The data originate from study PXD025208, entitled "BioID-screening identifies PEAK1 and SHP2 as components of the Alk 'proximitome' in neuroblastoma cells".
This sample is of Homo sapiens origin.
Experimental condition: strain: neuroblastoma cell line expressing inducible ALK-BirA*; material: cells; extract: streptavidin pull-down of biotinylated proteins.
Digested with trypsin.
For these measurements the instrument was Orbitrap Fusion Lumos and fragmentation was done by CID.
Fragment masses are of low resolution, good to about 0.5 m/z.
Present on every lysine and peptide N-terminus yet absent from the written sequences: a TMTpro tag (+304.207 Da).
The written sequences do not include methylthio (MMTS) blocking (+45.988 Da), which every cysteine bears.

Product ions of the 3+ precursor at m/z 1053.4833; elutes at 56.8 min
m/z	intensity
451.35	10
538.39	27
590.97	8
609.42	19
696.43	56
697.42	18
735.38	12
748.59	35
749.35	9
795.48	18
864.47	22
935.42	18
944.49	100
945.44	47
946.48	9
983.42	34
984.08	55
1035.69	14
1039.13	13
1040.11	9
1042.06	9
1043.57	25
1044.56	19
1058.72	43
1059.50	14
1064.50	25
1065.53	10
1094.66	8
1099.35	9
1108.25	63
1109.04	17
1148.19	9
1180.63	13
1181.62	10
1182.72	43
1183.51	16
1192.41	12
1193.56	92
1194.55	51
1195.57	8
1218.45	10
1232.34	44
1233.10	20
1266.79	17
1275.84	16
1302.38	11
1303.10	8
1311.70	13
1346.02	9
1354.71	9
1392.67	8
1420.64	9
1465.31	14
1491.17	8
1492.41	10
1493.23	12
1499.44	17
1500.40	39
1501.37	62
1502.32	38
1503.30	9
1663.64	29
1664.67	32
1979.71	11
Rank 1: AETEEAEEPEEDGEEHVCVSASK
Estimated probability: 0.99
Modified residues: only the fixed ones
Chemical formula: C117[13C]14H206N28[15N]4O53S2
Mass error: +2.5 ppm
Explained intensity: 67%
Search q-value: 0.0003
Precursor neutral mass: 3157.428 Da
Fragment assignments:
944.49	y6
1193.56	b8
1108.25	b17(2+)
696.43	y4
1194.55	b8 M+1
945.44	y6 M+1
1232.34	b19(2+)
1182.72	b18(2+)
1058.72	b16(2+)
748.59	y11(2+)
983.42	y15(2+)
1664.67	b12 M+1
1663.64	b12
538.39	y2
1064.50	b7
1043.57	y7
864.47	b5
1044.56	y7 M+1
609.42	y3
935.42	b6 or y14(2+)
795.48	y5
697.42	y4 M+1
1266.79	b20-H2O(2+)
1275.84	b20(2+)
1039.13	y16-H2O(2+)
1180.63	y8
735.38	b4
1065.53	b7 M+1
451.35	y1
1181.62	y8 M+1
1148.19	y18(2+)
1354.71	b22(2+)
1420.64	y10-H2O
590.97	y8(2+)